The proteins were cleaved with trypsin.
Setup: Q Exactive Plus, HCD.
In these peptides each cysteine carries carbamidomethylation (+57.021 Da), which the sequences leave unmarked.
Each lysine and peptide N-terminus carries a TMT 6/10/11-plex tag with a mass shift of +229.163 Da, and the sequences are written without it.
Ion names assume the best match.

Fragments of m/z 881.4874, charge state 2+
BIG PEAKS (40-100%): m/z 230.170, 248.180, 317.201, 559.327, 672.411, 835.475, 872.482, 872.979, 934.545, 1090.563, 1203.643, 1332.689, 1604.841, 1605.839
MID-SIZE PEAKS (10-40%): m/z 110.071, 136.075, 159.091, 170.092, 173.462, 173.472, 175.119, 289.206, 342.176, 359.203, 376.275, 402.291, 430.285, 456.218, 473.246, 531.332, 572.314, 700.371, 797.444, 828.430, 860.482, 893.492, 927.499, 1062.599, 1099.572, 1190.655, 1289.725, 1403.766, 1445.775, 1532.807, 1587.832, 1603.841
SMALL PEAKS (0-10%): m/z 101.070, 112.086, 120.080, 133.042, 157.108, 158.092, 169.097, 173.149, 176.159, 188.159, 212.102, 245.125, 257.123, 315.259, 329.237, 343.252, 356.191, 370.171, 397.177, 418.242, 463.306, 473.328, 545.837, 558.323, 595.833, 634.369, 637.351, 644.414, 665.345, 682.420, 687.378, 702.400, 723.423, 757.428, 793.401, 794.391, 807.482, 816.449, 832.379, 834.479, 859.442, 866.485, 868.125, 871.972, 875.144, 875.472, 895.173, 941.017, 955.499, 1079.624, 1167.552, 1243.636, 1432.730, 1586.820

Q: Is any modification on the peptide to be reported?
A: Negative.

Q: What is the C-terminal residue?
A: R (arginine).

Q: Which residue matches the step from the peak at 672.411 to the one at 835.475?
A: Peak-to-peak difference 163.064; matches tyrosine (Y), residue mass 163.063.

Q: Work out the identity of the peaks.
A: 175.12 y1, 359.20 y3, 473.25 y4, 572.31 y5, 700.37 y6, 828.43 y7, 927.50 y8, 1090.56 y9, 1203.64 y10, 1332.69 y11, 1445.78 y12, 317.20 b1, 430.29 b2, 559.33 b3, 672.41 b4, 835.48 b5, 934.55 b6, 1062.60 b7, 1190.66 b8, 1289.73 b9, 1403.77 b10, 157.11 y1-H2O, 158.09 y1-NH3, 245.13 y2-NH3, 342.18 y3-NH3, 456.22 y4-NH3, 289.21 a1, 402.29 a2, 531.33 a3, 644.41 a4, 807.48 a5, 872.48 precursor-H2O++, 872.98 precursor-NH3++, 212.10 internal NP, 257.12 internal QQ, 356.19 internal VQQ, 101.07 Q immonium, 112.09 R-NH3 immonium, 136.08 Y immonium, 230.17 intact tag

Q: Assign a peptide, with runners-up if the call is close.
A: SIEIYVQQVNPSR
Certainty: secure, 99%

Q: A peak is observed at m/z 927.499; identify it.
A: m/z 927.499 is assigned as y8, that is, the last 8 residues (VQQVNPSR), charge 1+.

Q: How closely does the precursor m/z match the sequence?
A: Calculated m/z 881.4885 implies an error of -1.2 ppm.

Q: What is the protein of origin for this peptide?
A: Clathrin heavy chain (CTHT_0072960, G0SHQ1, Chaetomium thermophilum), residues 806 to 818.

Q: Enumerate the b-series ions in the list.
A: b1, b2, b3, b4, b5, b6, b7, b8, b9 and b10.